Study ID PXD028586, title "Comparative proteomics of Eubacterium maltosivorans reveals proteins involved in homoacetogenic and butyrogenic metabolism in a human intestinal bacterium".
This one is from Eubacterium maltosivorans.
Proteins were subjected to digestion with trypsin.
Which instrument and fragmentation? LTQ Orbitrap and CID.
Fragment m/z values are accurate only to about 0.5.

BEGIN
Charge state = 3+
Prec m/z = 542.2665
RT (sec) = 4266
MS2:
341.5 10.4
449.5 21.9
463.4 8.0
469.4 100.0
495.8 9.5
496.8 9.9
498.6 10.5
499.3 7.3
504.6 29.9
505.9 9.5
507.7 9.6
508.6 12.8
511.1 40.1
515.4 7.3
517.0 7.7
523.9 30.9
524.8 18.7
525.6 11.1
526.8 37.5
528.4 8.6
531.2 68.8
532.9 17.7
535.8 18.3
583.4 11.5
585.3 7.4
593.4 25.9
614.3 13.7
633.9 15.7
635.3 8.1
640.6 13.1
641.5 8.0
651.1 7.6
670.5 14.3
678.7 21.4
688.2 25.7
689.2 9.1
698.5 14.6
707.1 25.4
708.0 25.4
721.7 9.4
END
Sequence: NPFTLDSKEPDFSK (high)
Modified residues: none | Formula: C73H109N17O25 | Explained intensity: 26% | Bond coverage: 5 of 13 | Protein: Pyruvate:ferredoxin oxidoreductase (nifJ, A0A4P9C5U9) | Residues: 1117-1130 | Observed mass: 1623.778 Da | Order taken from the database: N1-F3, S7-E9, P10-K14
Peaks accounted for: y8^2 469.4 | b9^2 517.0 | y9^2 526.8 | y10^2 583.4 | y5 593.4 | y11^2 633.9